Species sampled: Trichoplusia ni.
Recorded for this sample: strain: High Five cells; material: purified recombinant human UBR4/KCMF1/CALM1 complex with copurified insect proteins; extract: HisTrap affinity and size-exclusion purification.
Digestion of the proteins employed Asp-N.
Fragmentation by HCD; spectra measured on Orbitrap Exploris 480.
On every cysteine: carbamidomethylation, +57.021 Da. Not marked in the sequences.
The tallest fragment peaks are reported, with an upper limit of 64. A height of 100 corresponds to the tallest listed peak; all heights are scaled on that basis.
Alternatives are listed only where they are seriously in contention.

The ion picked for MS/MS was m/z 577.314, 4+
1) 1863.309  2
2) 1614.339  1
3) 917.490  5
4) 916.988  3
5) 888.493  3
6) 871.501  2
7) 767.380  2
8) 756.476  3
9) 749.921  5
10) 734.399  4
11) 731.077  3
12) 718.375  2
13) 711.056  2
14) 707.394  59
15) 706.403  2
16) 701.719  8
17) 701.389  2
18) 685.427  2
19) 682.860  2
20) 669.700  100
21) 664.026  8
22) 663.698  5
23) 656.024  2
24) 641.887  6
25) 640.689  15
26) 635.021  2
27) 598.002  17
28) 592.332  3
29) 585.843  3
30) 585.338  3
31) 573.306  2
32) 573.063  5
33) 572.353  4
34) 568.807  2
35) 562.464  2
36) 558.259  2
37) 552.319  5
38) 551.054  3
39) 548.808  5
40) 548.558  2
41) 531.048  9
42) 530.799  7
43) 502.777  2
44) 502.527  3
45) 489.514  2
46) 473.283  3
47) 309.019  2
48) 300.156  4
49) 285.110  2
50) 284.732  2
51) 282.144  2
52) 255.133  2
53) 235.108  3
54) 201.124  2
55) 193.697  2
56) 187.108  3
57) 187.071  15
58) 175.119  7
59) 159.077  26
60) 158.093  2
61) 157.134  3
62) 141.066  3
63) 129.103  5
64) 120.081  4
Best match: DALSQHRSELAARDALVQGLR
ID confidence: firm, 99%
Runners-up: none found
Chemical formula: C96H164N34O32
Share of listed intensity explained: 78%
Backbone bonds with an ion: 15 of 20
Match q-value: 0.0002
Protein's organism: Trichoplusia ni
Residues the ladder does not order: A11-R13, A15-L16, Q18-L20
Assignments:
158.093,y1-NH3
159.077,a2
175.119,y1
187.071,b2
201.124,internal LS
282.144,b3-H2O
300.156,b3
473.283,y4
502.527,y18^4+
502.777,y18^4+ M+1
530.799,y19^4+
531.048,y19^4+ M+1
548.558,y20^4+
548.808,y20^4+ M+1
552.319,y15^3+
572.353,y5
573.063,p-NH3^4+
585.338,y11^2+
585.843,y11^2+ M+1
598.002,y16^3+
640.689,y17^3+
641.887,y12^2+
669.700,y18^3+
706.403,y13^2+
707.394,y19^3+
718.375,b13^2+
731.077,y20^3+
749.921,y14^2+
756.476,y7
767.380,b14-NH3^2+
871.501,y8
917.490,b17^2+